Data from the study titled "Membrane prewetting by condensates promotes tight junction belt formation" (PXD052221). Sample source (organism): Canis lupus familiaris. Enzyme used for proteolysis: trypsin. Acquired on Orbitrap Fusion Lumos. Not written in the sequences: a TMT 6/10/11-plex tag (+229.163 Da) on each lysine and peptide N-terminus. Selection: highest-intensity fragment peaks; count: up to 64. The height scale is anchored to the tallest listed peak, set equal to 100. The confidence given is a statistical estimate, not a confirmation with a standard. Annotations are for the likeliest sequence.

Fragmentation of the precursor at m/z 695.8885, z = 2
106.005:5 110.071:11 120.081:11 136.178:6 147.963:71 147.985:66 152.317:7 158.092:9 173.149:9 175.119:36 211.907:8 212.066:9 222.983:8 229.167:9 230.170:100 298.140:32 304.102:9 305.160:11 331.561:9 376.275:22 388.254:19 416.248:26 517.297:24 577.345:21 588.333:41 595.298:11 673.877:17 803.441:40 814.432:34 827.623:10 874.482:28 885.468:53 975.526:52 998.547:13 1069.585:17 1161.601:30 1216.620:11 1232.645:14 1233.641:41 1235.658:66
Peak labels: 230.17 is cleaved tag | 885.47 is b6 | 975.53 is y9 | 588.33 is b3 | 803.44 is y7 | 175.12 is y1 | 814.43 is b5 | 298.14 is int. APE | 874.48 is y8 | 416.25 is b1 | 517.30 is b2 | 577.35 is y5 | 388.25 is a1 | 1069.59 is b8 | 998.55 is b7 | 305.16 is y2-NH3 | 120.08 is imm(F) | 158.09 is y1-NH3
Best match: WTAPEAIAFR (secure, 99%)
Elemental formula: C63[13C]4H100N15[15N]O16 | Calculated monoisotopic mass: 1389.7608 Da | Mass error: +1.2 ppm | Matched intensity: 56% | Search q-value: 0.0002 | Observed mass: 1389.762 Da